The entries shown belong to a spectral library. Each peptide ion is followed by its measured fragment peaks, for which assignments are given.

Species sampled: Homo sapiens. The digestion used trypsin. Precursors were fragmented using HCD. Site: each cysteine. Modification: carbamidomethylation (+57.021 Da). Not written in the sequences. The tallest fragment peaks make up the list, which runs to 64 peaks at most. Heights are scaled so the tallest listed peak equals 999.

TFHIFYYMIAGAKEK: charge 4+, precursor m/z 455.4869
104.053/185[M immonium] 110.071/119[H immonium] 119.049/56 120.081/250[F immonium]
129.102/196[y1-H2O+] 130.086/23[y1-NH3+] 134.993/99 136.076/999[Y immonium]
147.113/24[y1+] 153.004/42 157.133/20[internal IA-CO] 166.966/40
172.115/47 185.129/22[internal IA] 200.139/24[internal AK] 217.137/228[internal MI-CO]
219.113/112 221.129/28[a2+] 223.156/24[internal HI-CO] 240.134/22
245.132/38[internal MI] 251.150/37[internal HI] 257.161/20[internal GAK] 258.144/26[y2-H2O+]
267.116/155[internal YM-CO] 276.155/34[y2+] 285.134/44[internal FH] 295.111/79[internal YM]
299.139/73[internal YY-CO] 302.177/51[y6++] 302.954/126 309.674/70
327.134/53[internal YY] 328.197/28[internal AGAK] 358.719/62[y7++] 368.169/57[b3-H2O+]
386.181/204[b3+] 391.205/42 398.218/48[internal FHI] 404.252/41[y3+]
424.239/59[y8++] 457.240/55 471.271/21[a4+] 472.736/34
475.294/32 481.258/36[b4-H2O+] 499.267/109[b4+] 504.225/21
505.771/41[y9++] 532.309/252[y5+] 573.288/21 603.346/516[y6+]
618.339/32[a5+] 628.324/34[b5-H2O+] 646.336/124[b5+] 708.355/20
716.430/247[y7+] 791.381/32[b6-H2O+] 809.400/117[b6+] 847.472/88[y8+]
871.414/38 972.460/64[b7+] 1002.453/20 1010.528/19[y9+]
Match confidence: 0.99